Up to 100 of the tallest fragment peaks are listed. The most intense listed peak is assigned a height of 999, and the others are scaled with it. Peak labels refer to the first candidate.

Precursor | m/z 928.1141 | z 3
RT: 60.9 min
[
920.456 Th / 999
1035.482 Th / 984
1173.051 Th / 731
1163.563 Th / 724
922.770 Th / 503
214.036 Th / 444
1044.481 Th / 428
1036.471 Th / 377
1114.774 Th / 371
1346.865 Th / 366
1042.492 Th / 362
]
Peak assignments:
| m/z | ion |
|---|---|
| 920.456 | y9 |
| 1035.482 | y10 |
| 1163.563 | y11 |
| 1044.481 | b9 |
Putative IDs:
1. LSHTFNESQIEWFKDGSALNTMAR 60%

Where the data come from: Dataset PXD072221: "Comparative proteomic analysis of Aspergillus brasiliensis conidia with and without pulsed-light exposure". The sample comes from Aspergillus brasiliensis CBS 101740. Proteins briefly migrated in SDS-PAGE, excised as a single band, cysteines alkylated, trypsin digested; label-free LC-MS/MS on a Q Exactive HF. Conditions of this sample: strain: CBS 101740; material: conidia; treatment: untreated control; dose: 0 J/cm2. Peptides were generated by digestion with trypsin. Which instrument? Q Exactive HF.